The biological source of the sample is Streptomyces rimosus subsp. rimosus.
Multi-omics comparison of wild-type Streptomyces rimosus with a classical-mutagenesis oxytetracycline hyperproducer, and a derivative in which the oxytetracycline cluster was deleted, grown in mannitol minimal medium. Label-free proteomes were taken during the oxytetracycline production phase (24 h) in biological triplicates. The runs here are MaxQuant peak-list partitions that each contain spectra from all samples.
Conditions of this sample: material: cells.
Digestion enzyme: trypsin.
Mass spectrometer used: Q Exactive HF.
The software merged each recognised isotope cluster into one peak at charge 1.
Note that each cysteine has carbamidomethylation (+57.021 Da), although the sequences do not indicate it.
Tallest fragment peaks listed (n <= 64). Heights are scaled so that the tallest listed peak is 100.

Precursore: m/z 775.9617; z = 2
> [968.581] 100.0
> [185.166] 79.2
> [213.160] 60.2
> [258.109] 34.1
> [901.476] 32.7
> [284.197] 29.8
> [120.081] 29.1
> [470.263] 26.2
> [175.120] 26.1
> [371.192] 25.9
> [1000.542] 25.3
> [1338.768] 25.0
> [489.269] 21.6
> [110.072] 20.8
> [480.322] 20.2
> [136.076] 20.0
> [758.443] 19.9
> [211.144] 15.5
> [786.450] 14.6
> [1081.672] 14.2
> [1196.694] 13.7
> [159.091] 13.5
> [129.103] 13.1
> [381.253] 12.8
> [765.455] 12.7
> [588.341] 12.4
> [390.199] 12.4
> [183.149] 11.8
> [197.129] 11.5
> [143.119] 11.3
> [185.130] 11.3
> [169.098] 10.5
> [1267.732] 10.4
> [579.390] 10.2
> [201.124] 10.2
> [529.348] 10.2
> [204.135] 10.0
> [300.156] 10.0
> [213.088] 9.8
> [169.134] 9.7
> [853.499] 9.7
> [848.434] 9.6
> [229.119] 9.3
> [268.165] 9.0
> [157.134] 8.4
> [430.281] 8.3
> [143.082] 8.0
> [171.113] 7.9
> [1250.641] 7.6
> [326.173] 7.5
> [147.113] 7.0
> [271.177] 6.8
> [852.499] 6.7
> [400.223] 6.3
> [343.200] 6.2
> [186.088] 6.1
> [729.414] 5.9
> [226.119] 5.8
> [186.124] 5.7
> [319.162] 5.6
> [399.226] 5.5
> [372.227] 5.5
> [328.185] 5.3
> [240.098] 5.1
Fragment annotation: y1-H2O at 129.103, int AA at 143.082, int LG-CO at 143.119, y1 at 147.113, int IA-CO at 157.134, int LG at 171.113, int LP-CO at 183.149, int IA at 185.130, a2 at 185.166, y2-H2O at 186.124, int DL-CO at 201.124, y2 at 204.135, int LP at 211.144, b2 at 213.160, int DL at 229.119, int AAD at 258.109, int PLG at 268.165, b3 at 284.197, int ADL at 300.156, y3 at 319.162, int DLP at 326.173, int IAAD at 371.192, int LPLG at 381.253, y4 at 390.199, b5 at 470.263, int PLGLV at 480.322, y5 at 489.269, int PLGLVV at 579.390, y6 at 588.341, y8 at 758.443, y10 at 968.581, y11 at 1081.672, y12 at 1196.694, y13 at 1267.732, y14 at 1338.768
Suggested sequence: VIAADLPLGLVVADGK
Match probability: 0.99
Other candidates: n/a
PTMs: none
Error: +0.6 ppm
Share of listed intensity explained: 67%
Measured neutral mass: 1549.909 Da
Residues whose order the peaks leave open: V1-I2, P7-L8, G9-L10